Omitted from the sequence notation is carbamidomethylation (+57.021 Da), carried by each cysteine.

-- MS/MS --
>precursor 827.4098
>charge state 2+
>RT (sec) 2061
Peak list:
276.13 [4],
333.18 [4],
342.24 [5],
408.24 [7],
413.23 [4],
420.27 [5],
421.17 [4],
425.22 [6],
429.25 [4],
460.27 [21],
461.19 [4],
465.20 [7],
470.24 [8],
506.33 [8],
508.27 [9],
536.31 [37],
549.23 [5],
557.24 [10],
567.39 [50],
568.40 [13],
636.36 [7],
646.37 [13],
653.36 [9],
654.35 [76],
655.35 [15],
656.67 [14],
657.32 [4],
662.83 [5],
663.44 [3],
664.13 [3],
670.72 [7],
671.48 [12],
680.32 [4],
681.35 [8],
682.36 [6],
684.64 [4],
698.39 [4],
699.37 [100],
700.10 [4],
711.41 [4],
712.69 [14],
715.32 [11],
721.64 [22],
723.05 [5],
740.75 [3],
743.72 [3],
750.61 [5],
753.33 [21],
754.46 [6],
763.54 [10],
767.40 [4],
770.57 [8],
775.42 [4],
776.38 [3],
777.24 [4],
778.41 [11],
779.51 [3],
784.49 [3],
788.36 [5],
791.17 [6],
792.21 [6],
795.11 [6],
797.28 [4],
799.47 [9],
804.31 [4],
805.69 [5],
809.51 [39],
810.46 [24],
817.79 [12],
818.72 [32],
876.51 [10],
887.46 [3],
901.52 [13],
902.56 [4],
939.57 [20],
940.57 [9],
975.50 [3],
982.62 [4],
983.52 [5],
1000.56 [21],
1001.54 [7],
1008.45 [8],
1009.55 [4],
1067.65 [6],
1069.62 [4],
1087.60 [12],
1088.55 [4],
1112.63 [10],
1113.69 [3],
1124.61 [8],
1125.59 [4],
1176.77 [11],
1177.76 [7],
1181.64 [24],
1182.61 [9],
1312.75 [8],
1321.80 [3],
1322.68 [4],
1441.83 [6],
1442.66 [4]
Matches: {"IVEMGGQWVSPGHEK": "high"}
Mods: none
Molecular formula: C73H112N20O22S
Mass error: +4.2 ppm
Explained intensity: 42%
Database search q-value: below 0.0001
Protein: Amine oxidase (H641_05123, U1FBD3)
Measured neutral mass: 1652.805 Da
Stretches of unproven order: I1-V2, P11-G12, E14-K15
Labelled peaks:
mz,ion
654.35,y(6)
567.39,y(5)
818.72,p-H2O 2+
1181.64,y(11)
721.64,y(13) 2+
753.33,y(7)
1000.56,b(9)
939.57,y(8)
655.35,y(6) iso1
901.52,b(8)
568.40,y(5) iso1
1087.60,b(10)
715.32,b(7)
940.57,y(8) iso1
1182.61,y(11) iso1
1124.61,y(10)
1312.75,y(12)
636.36,y(6)-H2O
1001.54,b(9) iso1
1067.65,y(9)
1441.83,y(13)
754.46,y(7) iso1
983.52,b(9)-NH3
342.24,b(3)
413.23,y(3)
1088.55,b(10) iso1
1125.59,y(10) iso1
276.13,y(2)
1069.62,b(10)-H2O
1442.66,y(13) iso1
698.39,b(7)-NH3
902.56,b(8) iso1
982.62,b(9)-H2O

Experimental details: Sample species: Cutibacterium granulosum DSM 20700. Proteolysis was carried out with trypsin. Run on Orbitrap Fusion Lumos, fragmented with CID. Low-resolution MS/MS; allow 0.5 m/z on fragment masses.